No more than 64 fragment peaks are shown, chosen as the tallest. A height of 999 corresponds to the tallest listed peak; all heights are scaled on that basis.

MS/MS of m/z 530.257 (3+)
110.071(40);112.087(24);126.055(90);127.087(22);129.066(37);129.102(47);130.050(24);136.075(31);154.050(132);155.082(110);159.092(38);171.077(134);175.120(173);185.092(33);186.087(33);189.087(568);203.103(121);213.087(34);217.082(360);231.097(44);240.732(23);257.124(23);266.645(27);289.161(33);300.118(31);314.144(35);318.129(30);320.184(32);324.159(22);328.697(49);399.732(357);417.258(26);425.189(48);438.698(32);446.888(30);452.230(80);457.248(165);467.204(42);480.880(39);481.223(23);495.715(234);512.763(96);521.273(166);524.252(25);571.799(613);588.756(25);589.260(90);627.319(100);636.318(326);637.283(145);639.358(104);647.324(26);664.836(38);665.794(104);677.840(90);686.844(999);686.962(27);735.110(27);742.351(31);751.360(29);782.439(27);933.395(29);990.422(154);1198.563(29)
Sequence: SETETQDAAPLRDR
Certainty: 99%
Modifications: none | Molecular formula: C63H105N21O27 | Calculated monoisotopic mass: 1587.7489 Da | Backbone bonds with an ion: 9 of 13 | From protein: Lipid A biosynthesis acyltransferase (Pden_1273, A1B1I4) | Observed mass: 1587.749 Da | Order taken from the database: P10-D13
Assignments:
  112.09 Imm-R-NH3
  175.12 y1
  189.09 a2
  203.10 internal ET-CO
  213.09 internal ET-H2O
  217.08 b2
  231.10 internal ET
  300.12 b3-H2O
  318.13 b3
  320.18 y5-NH3(2+)
  328.70 y5(2+)
  399.73 y7(2+)
  457.25 y8(2+)
  512.76 y9-NH3(2+)
  521.27 y9(2+)
  524.25 p-H2O(3+)
  571.80 y10(2+)
  627.32 y11-H2O(2+)
  636.32 y11(2+)
  639.36 y5-NH3
  677.84 y12-H2O(2+)
  686.84 y12(2+)
  742.35 y13-H2O(2+)
  751.36 y13(2+)
  933.40 b9
Probably mixed in: AGQGPWGGGGDDDKGGR (3+, m/z 529.57): b2 129.07, b3 257.12, y3 289.16, b4 314.14, y4 417.26, y11 990.42

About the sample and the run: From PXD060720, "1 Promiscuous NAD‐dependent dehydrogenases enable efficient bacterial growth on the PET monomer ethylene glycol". The sample was taken from Paracoccus denitrificans SD1. Sample details: material: cells. Proteolysis was carried out with trypsin. Tandem mass spectra were obtained on Orbitrap Exploris 480 by means of HCD fragmentation.